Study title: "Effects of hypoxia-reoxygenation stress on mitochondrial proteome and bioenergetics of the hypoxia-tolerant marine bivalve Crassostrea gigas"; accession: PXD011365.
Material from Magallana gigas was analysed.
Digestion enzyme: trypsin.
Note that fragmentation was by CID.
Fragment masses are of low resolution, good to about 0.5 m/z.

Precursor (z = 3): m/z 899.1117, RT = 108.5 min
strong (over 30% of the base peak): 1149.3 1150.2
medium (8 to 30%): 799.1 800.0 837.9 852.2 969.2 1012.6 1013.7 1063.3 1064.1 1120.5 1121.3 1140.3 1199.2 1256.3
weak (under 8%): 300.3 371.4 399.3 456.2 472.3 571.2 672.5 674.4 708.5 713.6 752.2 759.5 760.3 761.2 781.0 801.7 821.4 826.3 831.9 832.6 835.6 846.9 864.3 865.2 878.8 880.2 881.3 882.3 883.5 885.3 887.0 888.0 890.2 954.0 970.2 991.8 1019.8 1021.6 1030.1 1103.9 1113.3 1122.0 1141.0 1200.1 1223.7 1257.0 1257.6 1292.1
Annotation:
* 472.3 = y4
* 713.6 = y6
* 708.5 = y13++
* 852.2 = y16++
* 969.2 = y18++
* 1012.6 = y19++
* 1063.3 = y20++
* 1120.5 = y21++
* 1149.3 = y22++
* 1256.3 = y24++
* 837.9 = y24+++
* 300.3 = b3
* 399.3 = b4
* 456.2 = b5
* 571.2 = b6
* 672.5 = b7
* 759.5 = b8
* 1140.3 = y22-H2O++
Shortlist:
#1 LADVGDTSFSTVSEVAC(pam)GGDLKPSIR [55%]
#2 none of these [45%]